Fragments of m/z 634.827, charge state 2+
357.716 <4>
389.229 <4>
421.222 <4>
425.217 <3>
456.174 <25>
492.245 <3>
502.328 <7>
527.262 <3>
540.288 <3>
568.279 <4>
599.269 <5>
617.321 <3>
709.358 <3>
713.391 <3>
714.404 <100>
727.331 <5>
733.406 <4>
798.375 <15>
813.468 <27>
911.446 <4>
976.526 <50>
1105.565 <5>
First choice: YEYVPDILEK
Confidence: very high
Mods: none; Elemental formula: C60H89N11O19; Matched intensity: 75%; Source protein: YCII-related domain-containing protein (P43SY_004384, A0AAD5M8B3)
Peak identities:
mz,ion
714.404,y6
976.526,y8
813.468,y7
456.174,b3
502.328,y4
1105.565,y9

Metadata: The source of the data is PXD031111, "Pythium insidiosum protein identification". Species: Pythium sp. PV So7. The study profiles the secreted/extracellular proteome (secretome) of the human and animal pathogenic oomycete Pythium insidiosum, strain Pi-S, a clinical isolate. Cell-free culture filtrates from cultures grown at ambient (25 °C) and body (37 °C) temperature were analysed in duplicate to find temperature-responsive secreted proteins. Sample conditions: strain: Pi-S; material: cell-free culture filtrate; medium: Sabouraud dextrose broth; time: 7 days; treatment: 25 °C (ambient temperature). Proteolysis was carried out with trypsin. What were the spectra measured on? Bruker Daltonics micrOTOF series.